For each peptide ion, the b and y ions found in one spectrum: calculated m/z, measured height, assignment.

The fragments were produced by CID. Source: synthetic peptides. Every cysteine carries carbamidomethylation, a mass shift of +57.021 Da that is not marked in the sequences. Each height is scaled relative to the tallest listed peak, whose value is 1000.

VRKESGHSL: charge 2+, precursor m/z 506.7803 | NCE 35
219.134|107 y2, 356.193|36 y3, 384.272|179 b3,
397.717|1000 b7^2, 441.233|607 b8^2, 457.246|36 y8^2,
500.246|107 y5, 657.368|71 b6, 757.384|36 y7,
794.427|143 b7

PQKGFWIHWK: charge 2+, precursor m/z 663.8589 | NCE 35
226.119|314 b2, 333.192|353 y2, 354.214|177 b3,
385.211|20 y5^2, 411.235|78 b4, 429.237|39 b7^2,
458.745|20 y6^2, 470.251|353 y3, 487.256|59 y7^2,
497.767|137 b8^2, 551.303|333 y8^2, 558.303|118 b5,
583.335|274 y4, 590.806|490 b9^2, 615.333|314 y9^2,
744.383|137 b6, 769.414|333 y5, 857.467|392 b7,
916.483|157 y6, 973.504|1000 y7, 994.526|726 b8,
1101.599|824 y8, 1180.605|118 b9

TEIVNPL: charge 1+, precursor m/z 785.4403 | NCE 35
229.155|70 y2, 231.098|40 b2, 343.198|220 y3,
344.182|190 b3, 442.266|70 y4, 443.250|150 b4,
555.350|80 y5, 557.293|1000 b5, 654.346|140 b6

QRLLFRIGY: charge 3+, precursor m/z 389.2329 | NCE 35
182.081|391 y1, 199.629|43 b3^2, 239.103|261 y2,
256.171|348 b4^2, 285.167|87 b2, 328.182|522 y5^2,
329.705|130 b5^2, 352.187|261 y3, 398.251|391 b3,
407.756|609 b6^2, 464.298|391 b7^2, 492.809|1000 b8^2,
508.288|435 y4, 511.335|304 b4, 519.316|87 y8^2,
655.356|913 y5

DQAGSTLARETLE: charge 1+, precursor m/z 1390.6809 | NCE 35
647.336|10 y5, 718.373|10 y6, 831.457|20 y7,
900.453|30 b9, 932.505|20 y8, 1019.537|20 y9,
1029.496|30 b10, 1076.558|40 y10, 1130.544|30 b11,
1147.595|50 y11, 1243.628|100 b12, 1275.654|1000 y12